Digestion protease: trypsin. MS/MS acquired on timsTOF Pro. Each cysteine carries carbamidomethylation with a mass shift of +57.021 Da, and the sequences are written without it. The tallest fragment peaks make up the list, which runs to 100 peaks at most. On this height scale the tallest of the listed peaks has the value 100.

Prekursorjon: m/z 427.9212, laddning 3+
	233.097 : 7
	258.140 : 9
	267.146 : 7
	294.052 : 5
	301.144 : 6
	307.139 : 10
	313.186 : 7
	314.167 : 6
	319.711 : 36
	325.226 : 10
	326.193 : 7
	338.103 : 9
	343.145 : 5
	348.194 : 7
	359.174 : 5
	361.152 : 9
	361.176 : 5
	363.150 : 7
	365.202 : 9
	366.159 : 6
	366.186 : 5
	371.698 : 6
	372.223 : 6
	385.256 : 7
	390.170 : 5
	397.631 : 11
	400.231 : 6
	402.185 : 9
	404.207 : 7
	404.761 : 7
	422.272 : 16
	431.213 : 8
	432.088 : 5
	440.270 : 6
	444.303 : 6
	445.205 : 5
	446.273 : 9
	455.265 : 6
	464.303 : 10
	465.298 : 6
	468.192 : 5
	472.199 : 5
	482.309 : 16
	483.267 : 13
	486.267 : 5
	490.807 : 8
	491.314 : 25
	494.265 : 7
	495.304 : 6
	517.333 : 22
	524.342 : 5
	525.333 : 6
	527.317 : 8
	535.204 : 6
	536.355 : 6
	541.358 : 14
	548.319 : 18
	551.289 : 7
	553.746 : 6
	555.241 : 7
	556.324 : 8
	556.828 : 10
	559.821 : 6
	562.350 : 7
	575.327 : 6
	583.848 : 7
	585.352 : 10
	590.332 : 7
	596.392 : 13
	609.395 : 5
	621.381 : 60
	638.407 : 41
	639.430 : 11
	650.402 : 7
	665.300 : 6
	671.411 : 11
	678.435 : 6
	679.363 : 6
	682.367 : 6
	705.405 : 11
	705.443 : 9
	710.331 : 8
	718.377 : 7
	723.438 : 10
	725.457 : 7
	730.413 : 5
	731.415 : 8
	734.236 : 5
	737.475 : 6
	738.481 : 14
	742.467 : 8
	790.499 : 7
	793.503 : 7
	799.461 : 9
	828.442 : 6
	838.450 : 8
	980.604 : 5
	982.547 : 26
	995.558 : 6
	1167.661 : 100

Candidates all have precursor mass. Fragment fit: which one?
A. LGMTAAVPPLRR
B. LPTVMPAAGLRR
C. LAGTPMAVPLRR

Result: A, LGMTAAVPPLRR.

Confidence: 99%
Assigned peaks: 319.711 is y5^2; 404.761 is y7^2; 444.303 is y3; 490.807 is y9^2; 541.358 is y4; 556.324 is y10^2; 556.828 is y10^2+i; 621.381 is y5-NH3; 638.407 is y5; 737.475 is y6; 838.450 is b9; 980.604 is y9